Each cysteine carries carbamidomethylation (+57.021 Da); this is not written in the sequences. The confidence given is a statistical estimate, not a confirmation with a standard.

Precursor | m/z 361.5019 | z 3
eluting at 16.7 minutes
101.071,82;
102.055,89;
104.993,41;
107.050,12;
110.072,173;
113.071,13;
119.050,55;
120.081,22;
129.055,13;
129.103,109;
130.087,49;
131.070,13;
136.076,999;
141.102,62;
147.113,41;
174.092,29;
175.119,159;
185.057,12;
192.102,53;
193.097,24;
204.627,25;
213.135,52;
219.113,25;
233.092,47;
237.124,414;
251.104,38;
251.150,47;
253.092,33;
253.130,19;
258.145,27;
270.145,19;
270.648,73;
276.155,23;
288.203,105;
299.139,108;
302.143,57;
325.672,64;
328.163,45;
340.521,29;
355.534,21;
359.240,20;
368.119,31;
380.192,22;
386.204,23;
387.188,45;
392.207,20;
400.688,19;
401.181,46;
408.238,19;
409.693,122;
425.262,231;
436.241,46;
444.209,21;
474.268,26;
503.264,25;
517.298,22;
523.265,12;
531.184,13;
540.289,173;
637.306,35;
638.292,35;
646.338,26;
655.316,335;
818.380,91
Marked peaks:
175.119	y1 +R
288.203	y2 +L
425.262	y3 +H
213.135	y3^2
540.289	y4 +D
270.648	y4^2
655.316	y5 +D
328.163	y5^2
818.380	y6 +Y
409.693	y6^2
408.238	y3-NH3
523.265	y4-NH3
637.306	y5-H2O
638.292	y5-NH3
400.688	y6-H2O^2
401.181	y6-NH3^2
237.124	a2
251.150	internal HL
253.092	internal DH
368.119	internal DDH
531.184	internal YDDH
110.072	H immonium
136.076	Y immonium
Proposed peptide: TYYDDHLR
P(correct): 0.99
Not ruled out: none found
Modified residues: none
Chemical formula: C48H67N13O16
Explained intensity: 68%
Bond coverage: 6 of 7
Precursor neutral mass: 1081.484 Da
Stretches of unproven order: T1-Y2

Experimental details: The sample was obtained from Homo sapiens. Experimental condition: material: high density lipoprotein (HDL) particles; clinical group: chronic heart failure, NYHA class IIIb; fraction: SCX salt step 100 mM; method: 2D SCX/RP LC-MS/MS, Q Exactive. Fragmented by HCD.